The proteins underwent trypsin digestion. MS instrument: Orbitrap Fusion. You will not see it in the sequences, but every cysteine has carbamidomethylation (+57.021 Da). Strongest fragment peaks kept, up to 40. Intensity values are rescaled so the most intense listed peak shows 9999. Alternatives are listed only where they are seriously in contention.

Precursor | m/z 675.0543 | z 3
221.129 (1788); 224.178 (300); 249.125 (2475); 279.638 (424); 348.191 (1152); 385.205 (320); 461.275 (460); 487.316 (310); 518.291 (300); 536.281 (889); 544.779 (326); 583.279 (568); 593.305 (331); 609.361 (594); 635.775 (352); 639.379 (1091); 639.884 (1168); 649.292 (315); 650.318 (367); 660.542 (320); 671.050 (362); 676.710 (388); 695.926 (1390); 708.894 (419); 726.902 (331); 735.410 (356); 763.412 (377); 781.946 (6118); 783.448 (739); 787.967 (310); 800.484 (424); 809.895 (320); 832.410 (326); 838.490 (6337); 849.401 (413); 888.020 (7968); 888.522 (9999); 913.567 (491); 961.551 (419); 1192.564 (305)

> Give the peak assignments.
y4	487.316
y7 +ALE	800.484
y8 +L	913.567
y12^2	639.379
y13^2 +I	695.926
y15^2 +GD	781.946
y16^2 +I	838.490
y17^2 +V	888.020
y18^2 +F	961.551
b2 +TF	249.125
b3 +V	348.191
b4 +I	461.275
b5 +G	518.291
y7-17	783.448
a2	221.129
VIGD internal	385.205
y12^2 iso1	639.884
y17^2 iso1	888.522

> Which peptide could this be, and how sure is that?
1. TFVIGDIHGGLLALEQVLK (prob. 99%)

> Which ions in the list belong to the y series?
y4, y7, y8, y12, y13, y15, y16, y17 and y18.

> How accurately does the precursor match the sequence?
m/z (calc) = 675.0577; error = -5.1 ppm.